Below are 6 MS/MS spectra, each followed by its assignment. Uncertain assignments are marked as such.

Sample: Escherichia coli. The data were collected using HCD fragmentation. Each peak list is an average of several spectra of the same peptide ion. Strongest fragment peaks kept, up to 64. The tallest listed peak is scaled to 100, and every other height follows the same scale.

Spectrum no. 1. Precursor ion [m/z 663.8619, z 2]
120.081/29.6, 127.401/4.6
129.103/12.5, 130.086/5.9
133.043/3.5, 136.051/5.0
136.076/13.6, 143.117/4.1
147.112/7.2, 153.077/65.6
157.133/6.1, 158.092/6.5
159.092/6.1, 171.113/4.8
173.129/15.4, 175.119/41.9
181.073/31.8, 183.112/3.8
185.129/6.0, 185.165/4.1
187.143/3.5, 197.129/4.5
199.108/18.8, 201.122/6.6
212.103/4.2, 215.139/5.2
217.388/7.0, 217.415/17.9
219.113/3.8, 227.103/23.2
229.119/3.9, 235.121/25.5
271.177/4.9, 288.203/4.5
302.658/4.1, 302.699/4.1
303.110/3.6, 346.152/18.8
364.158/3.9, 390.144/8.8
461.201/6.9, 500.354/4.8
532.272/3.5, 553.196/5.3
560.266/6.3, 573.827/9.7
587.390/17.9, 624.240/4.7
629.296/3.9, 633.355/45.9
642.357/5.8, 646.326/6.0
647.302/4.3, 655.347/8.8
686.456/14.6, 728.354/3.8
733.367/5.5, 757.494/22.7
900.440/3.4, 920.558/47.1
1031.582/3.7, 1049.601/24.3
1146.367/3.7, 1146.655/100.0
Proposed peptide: [+43.0058]-HPEYAVSVLLR 99%
Peak assignments:
120.081/29.6 ?, 127.401/4.6 ?
129.103/12.5 ?, 130.086/5.9 ?
133.043/3.5 ?, 136.051/5.0 ?
136.076/13.6 imm(Y), 143.117/4.1 int(AV-CO)
147.112/7.2 ?, 153.077/65.6 a1
157.133/6.1 ?, 158.092/6.5 y1-NH3
159.092/6.1 ?, 171.113/4.8 int(AV)
173.129/15.4 ?, 175.119/41.9 y1
181.073/31.8 b1, 183.112/3.8 ?
185.129/6.0 ?, 185.165/4.1 ?
187.143/3.5 ?, 197.129/4.5 ?
199.108/18.8 int(PE-CO), 201.122/6.6 ?
212.103/4.2 ?, 215.139/5.2 ?
217.388/7.0 ?, 217.415/17.9 ?
219.113/3.8 ?, 227.103/23.2 int(PE)
229.119/3.9 ?, 235.121/25.5 ?
271.177/4.9 y2-NH3, 288.203/4.5 y2
302.658/4.1 ?, 302.699/4.1 ?
303.110/3.6 ?, 346.152/18.8 ?
364.158/3.9 ?, 390.144/8.8 ?
461.201/6.9 int(PEYA), 500.354/4.8 y4
532.272/3.5 ?, 553.196/5.3 ?
560.266/6.3 int(PEYAV), 573.827/9.7 y10 2+
587.390/17.9 y5, 624.240/4.7 ?
629.296/3.9 ?, 633.355/45.9 ?
642.357/5.8 ?, 646.326/6.0 ?
647.302/4.3 int(PEYAVS), 655.347/8.8 p-NH3 2+
686.456/14.6 y6, 728.354/3.8 ?
733.367/5.5 ?, 757.494/22.7 y7
900.440/3.4 ?, 920.558/47.1 y8
1031.582/3.7 y9-H2O, 1049.601/24.3 y9
1146.367/3.7 ?, 1146.655/100.0 y10

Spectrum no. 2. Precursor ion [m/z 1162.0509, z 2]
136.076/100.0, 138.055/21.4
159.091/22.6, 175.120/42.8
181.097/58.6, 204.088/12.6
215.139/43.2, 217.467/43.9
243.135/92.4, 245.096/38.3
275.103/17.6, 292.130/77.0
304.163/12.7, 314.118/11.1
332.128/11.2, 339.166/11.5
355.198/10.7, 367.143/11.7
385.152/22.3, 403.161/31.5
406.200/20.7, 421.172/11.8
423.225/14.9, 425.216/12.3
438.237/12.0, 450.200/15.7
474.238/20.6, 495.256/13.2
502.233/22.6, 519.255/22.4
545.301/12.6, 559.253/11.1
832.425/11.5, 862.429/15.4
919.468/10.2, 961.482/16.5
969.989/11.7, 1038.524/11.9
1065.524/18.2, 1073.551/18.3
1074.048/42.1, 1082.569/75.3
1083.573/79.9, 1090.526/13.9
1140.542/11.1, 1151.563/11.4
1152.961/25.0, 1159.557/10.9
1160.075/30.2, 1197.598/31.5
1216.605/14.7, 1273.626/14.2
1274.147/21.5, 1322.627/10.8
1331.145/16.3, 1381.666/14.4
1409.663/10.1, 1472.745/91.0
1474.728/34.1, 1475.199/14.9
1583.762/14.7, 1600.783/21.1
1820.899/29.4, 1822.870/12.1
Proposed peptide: M[+15.9949]PSAVGYQ[+0.9840]PTLAEEMGVLQER 98%
Protein: ATP synthase subunit beta (atpD, P0ABB4)
Protein's organism: Escherichia coli
Peak assignments:
136.076/100.0 imm(Y), 138.055/21.4 ?
159.091/22.6 ?, 175.120/42.8 y1
181.097/58.6 b2-CH4SO, 204.088/12.6 ?
215.139/43.2 ?, 217.467/43.9 ?
243.135/92.4 ?, 245.096/38.3 b2
275.103/17.6 ?, 292.130/77.0 ?
304.163/12.7 y2, 314.118/11.1 b3-H2O
332.128/11.2 b3, 339.166/11.5 b4-CH4SO
355.198/10.7 int(PSAV), 367.143/11.7 ?
385.152/22.3 b4-H2O, 403.161/31.5 b4
406.200/20.7 ?, 421.172/11.8 ?
423.225/14.9 ?, 425.216/12.3 ?
438.237/12.0 b5-CH4SO, 450.200/15.7 ?
474.238/20.6 a5, 495.256/13.2 b6-CH4SO
502.233/22.6 b5, 519.255/22.4 ?
545.301/12.6 y4, 559.253/11.1 b6
832.425/11.5 y7, 862.429/15.4 ?
919.468/10.2 ?, 961.482/16.5 y8
969.989/11.7 ?, 1038.524/11.9 ?
1065.524/18.2 ?, 1073.551/18.3 ?
1074.048/42.1 ?, 1082.569/75.3 ?
1083.573/79.9 ?, 1090.526/13.9 y9
1140.542/11.1 ?, 1151.563/11.4 ?
1152.961/25.0 ?, 1159.557/10.9 ?
1160.075/30.2 ?, 1197.598/31.5 ?
1216.605/14.7 ?, 1273.626/14.2 ?
1274.147/21.5 ?, 1322.627/10.8 ?
1331.145/16.3 ?, 1381.666/14.4 ?
1409.663/10.1 ?, 1472.745/91.0 y13
1474.728/34.1 ?, 1475.199/14.9 ?
1583.762/14.7 y14-H2O, 1600.783/21.1 ?
1820.899/29.4 ?, 1822.870/12.1 ?

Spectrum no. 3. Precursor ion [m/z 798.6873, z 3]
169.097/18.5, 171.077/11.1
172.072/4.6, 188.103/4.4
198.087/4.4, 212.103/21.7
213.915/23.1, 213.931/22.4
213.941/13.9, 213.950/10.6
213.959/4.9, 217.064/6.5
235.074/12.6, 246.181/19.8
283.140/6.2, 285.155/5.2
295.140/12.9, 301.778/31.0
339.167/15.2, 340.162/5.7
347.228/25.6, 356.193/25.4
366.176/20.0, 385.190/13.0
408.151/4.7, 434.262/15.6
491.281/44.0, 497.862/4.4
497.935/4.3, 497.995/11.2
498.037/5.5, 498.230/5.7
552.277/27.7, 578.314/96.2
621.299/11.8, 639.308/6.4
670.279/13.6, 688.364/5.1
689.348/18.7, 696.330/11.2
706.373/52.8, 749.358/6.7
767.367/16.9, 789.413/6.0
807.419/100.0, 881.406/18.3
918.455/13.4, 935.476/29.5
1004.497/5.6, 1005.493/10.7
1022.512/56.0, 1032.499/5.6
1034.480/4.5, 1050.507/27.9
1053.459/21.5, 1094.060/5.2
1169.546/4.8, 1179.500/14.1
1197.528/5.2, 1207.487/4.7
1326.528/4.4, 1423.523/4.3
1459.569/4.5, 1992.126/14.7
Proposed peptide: APNTPASGANGDGSM[+43.9898]SQTQSGSTVK 99%
Peak assignments:
169.097/18.5 b2, 171.077/11.1 ?
172.072/4.6 int(NG), 188.103/4.4 ?
198.087/4.4 ?, 212.103/21.7 int(PN)
213.915/23.1 ?, 213.931/22.4 ?
213.941/13.9 ?, 213.950/10.6 ?
213.959/4.9 ?, 217.064/6.5 ?
235.074/12.6 ?, 246.181/19.8 y2
283.140/6.2 b3, 285.155/5.2 ?
295.140/12.9 ?, 301.778/31.0 ?
339.167/15.2 ?, 340.162/5.7 ?
347.228/25.6 y3, 356.193/25.4 ?
366.176/20.0 b4-H2O, 385.190/13.0 ?
408.151/4.7 ?, 434.262/15.6 y4
491.281/44.0 y5, 497.862/4.4 ?
497.935/4.3 ?, 497.995/11.2 ?
498.037/5.5 ?, 498.230/5.7 int(PASGAN)
552.277/27.7 b6, 578.314/96.2 y6
621.299/11.8 b7-H2O, 639.308/6.4 b7
670.279/13.6 ?, 688.364/5.1 y7-H2O
689.348/18.7 y7-NH3, 696.330/11.2 b8
706.373/52.8 y7, 749.358/6.7 b9-H2O
767.367/16.9 b9, 789.413/6.0 y8-H2O
807.419/100.0 y8, 881.406/18.3 b10
918.455/13.4 y9-NH3, 935.476/29.5 y9
1004.497/5.6 y10-H2O, 1005.493/10.7 y10-NH3
1022.512/56.0 y10, 1032.499/5.6 ?
1034.480/4.5 ?, 1050.507/27.9 ?
1053.459/21.5 b12, 1094.060/5.2 ?
1169.546/4.8 ?, 1179.500/14.1 b14-H2O
1197.528/5.2 p 2+, 1207.487/4.7 ?
1326.528/4.4 ?, 1423.523/4.3 ?
1459.569/4.5 b16, 1992.126/14.7 ?

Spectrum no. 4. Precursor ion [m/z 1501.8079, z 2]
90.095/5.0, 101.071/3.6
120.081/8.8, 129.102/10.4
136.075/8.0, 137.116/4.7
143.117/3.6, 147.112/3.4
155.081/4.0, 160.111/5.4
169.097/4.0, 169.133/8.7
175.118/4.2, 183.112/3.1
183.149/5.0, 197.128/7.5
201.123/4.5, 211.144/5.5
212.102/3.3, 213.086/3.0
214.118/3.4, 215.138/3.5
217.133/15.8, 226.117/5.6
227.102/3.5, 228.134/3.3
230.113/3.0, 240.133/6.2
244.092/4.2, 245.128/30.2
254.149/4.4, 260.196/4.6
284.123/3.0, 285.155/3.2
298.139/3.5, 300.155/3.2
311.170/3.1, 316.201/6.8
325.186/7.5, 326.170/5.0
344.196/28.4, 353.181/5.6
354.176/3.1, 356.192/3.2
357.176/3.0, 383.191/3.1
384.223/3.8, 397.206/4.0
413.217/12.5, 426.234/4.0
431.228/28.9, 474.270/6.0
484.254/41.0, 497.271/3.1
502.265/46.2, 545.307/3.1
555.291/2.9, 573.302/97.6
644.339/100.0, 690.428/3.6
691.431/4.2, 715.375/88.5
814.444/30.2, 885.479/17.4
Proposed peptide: FGVSAA[+42.0470]AAVAVAAGPVEAAEEKTEFDVILK 60% or DVATPEVADIRNVVAGDPSPDGQGRLLIK 10% or something else 30%
Different peptides fit this precursor.
Peak assignments (top candidate):
90.095/5.0 ?, 101.071/3.6 ?
120.081/8.8 imm(F), 129.102/10.4 y1-H2O
136.075/8.0 ?, 137.116/4.7 ?
143.117/3.6 ?, 147.112/3.4 y1
155.081/4.0 ?, 160.111/5.4 ?
169.097/4.0 ?, 169.133/8.7 ?
175.118/4.2 ?, 183.112/3.1 ?
183.149/5.0 ?, 197.128/7.5 ?
201.123/4.5 ?, 211.144/5.5 ?
212.102/3.3 ?, 213.086/3.0 ?
214.118/3.4 ?, 215.138/3.5 ?
217.133/15.8 ?, 226.117/5.6 ?
227.102/3.5 ?, 228.134/3.3 ?
230.113/3.0 ?, 240.133/6.2 ?
244.092/4.2 ?, 245.128/30.2 ?
254.149/4.4 ?, 260.196/4.6 y2
284.123/3.0 ?, 285.155/3.2 ?
298.139/3.5 ?, 300.155/3.2 ?
311.170/3.1 ?, 316.201/6.8 ?
325.186/7.5 ?, 326.170/5.0 ?
344.196/28.4 ?, 353.181/5.6 ?
354.176/3.1 ?, 356.192/3.2 ?
357.176/3.0 ?, 383.191/3.1 ?
384.223/3.8 ?, 397.206/4.0 ?
413.217/12.5 ?, 426.234/4.0 ?
431.228/28.9 ?, 474.270/6.0 ?
484.254/41.0 ?, 497.271/3.1 ?
502.265/46.2 ?, 545.307/3.1 ?
555.291/2.9 ?, 573.302/97.6 ?
644.339/100.0 ?, 690.428/3.6 ?
691.431/4.2 ?, 715.375/88.5 ?
814.444/30.2 ?, 885.479/17.4 ?

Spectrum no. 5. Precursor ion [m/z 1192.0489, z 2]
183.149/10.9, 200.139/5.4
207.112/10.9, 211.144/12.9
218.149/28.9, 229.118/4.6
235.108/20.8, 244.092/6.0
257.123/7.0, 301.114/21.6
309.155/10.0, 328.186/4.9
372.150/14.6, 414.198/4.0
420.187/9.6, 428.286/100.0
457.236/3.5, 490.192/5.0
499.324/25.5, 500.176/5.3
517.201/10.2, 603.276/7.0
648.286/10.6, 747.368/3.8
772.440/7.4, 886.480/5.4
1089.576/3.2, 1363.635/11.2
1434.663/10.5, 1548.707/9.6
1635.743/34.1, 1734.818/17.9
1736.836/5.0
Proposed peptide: YAGQDIVSNASC[+86.0004]TTNC[+57.0215]LAPLAK 90%
Protein: Glyceraldehyde-3-phosphate dehydrogenase A (gapA, P0A9B2)
Protein's organism: Escherichia coli
Peak assignments:
183.149/10.9 int(PL-CO), 200.139/5.4 y2-H2O
207.112/10.9 a2, 211.144/12.9 int(PL)
218.149/28.9 y2, 229.118/4.6 int(DI)
235.108/20.8 b2, 244.092/6.0 int(QD)
257.123/7.0 int(AGQ), 301.114/21.6 int(GQD)
309.155/10.0 ?, 328.186/4.9 int(DIV)
372.150/14.6 int(AGQD), 414.198/4.0 int(GQDI)
420.187/9.6 b4, 428.286/100.0 y4
457.236/3.5 ?, 490.192/5.0 ?
499.324/25.5 y5, 500.176/5.3 ?
517.201/10.2 b5-H2O, 603.276/7.0 ?
648.286/10.6 ?, 747.368/3.8 b7
772.440/7.4 y7, 886.480/5.4 y8
1089.576/3.2 ?, 1363.635/11.2 ?
1434.663/10.5 ?, 1548.707/9.6 ?
1635.743/34.1 ?, 1734.818/17.9 ?
1736.836/5.0 ?

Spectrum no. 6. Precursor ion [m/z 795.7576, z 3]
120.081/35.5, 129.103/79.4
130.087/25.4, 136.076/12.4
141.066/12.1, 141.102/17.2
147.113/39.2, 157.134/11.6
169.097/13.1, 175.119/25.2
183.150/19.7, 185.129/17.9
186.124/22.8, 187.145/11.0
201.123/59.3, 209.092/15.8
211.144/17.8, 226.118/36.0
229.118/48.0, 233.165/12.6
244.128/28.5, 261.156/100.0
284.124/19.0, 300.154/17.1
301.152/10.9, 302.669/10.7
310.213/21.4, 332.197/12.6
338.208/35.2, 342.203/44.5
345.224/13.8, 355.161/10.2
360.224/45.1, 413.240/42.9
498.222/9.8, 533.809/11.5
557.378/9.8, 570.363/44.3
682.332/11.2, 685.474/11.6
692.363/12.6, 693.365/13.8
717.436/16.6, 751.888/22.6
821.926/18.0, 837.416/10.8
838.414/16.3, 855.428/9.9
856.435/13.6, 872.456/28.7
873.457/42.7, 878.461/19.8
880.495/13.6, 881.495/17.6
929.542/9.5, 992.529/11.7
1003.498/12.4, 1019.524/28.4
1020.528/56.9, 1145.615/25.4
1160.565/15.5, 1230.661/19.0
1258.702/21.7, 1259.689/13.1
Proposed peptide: [+56.0262]-DIIAILGMDELSEEDKLVVAR 90%
Protein: ATP synthase subunit beta (atpD, P0ABB4)
Protein's organism: Escherichia coli
Peak assignments:
120.081/35.5 ?, 129.103/79.4 ?
130.087/25.4 ?, 136.076/12.4 ?
141.066/12.1 ?, 141.102/17.2 ?
147.113/39.2 ?, 157.134/11.6 ?
169.097/13.1 ?, 175.119/25.2 y1
183.150/19.7 ?, 185.129/17.9 ?
186.124/22.8 ?, 187.145/11.0 ?
201.123/59.3 ?, 209.092/15.8 ?
211.144/17.8 ?, 226.118/36.0 ?
229.118/48.0 ?, 233.165/12.6 ?
244.128/28.5 ?, 261.156/100.0 ?
284.124/19.0 ?, 300.154/17.1 ?
301.152/10.9 ?, 302.669/10.7 ?
310.213/21.4 ?, 332.197/12.6 ?
338.208/35.2 ?, 342.203/44.5 ?
345.224/13.8 y3, 355.161/10.2 ?
360.224/45.1 ?, 413.240/42.9 ?
498.222/9.8 ?, 533.809/11.5 ?
557.378/9.8 y5, 570.363/44.3 ?
682.332/11.2 ?, 685.474/11.6 y6
692.363/12.6 ?, 693.365/13.8 ?
717.436/16.6 ?, 751.888/22.6 y13 2+
821.926/18.0 ?, 837.416/10.8 ?
838.414/16.3 ?, 855.428/9.9 ?
856.435/13.6 ?, 872.456/28.7 ?
873.457/42.7 ?, 878.461/19.8 ?
880.495/13.6 ?, 881.495/17.6 ?
929.542/9.5 y8, 992.529/11.7 ?
1003.498/12.4 ?, 1019.524/28.4 ?
1020.528/56.9 ?, 1145.615/25.4 y10
1160.565/15.5 ?, 1230.661/19.0 ?
1258.702/21.7 y11, 1259.689/13.1 y11 13C